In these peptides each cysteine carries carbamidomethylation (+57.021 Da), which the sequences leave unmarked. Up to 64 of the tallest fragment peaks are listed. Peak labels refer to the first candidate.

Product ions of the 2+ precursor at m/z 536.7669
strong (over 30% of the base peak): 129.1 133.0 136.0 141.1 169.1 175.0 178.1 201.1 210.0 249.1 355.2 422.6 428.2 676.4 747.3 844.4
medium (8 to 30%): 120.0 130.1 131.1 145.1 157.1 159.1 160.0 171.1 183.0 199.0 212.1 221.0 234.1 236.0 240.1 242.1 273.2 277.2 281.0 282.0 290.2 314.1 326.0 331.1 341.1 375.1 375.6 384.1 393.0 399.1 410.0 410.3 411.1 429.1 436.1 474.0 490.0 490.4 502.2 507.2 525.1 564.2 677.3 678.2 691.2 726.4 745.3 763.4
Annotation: {"y1": 175.0, "y2": 290.2, "y4": 490.4, "y6": 676.4, "y7": 747.3, "y8": 844.4, "y8²⁺": 422.6, "b3": 326.0, "y1-H2O": 157.1, "a2": 201.1, "y6 M+1": 677.3}
Peptide matches:
1) EVPAADLSDR | firm, 99%
Mods: none
Formula: C44H73N13O18
Theoretical neutral mass: 1071.5197 Da
Mass error: -0.4 ppm
Share of listed intensity explained: 29%
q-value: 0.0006
Precursor neutral mass: 1071.519 Da
Order not shown by the fragments: E1-V2, A5-D6, L7-S8

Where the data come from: Proteolysis: trypsin. Peptide fragmentation: HCD. Expect fragment mass errors of up to 0.5 m/z.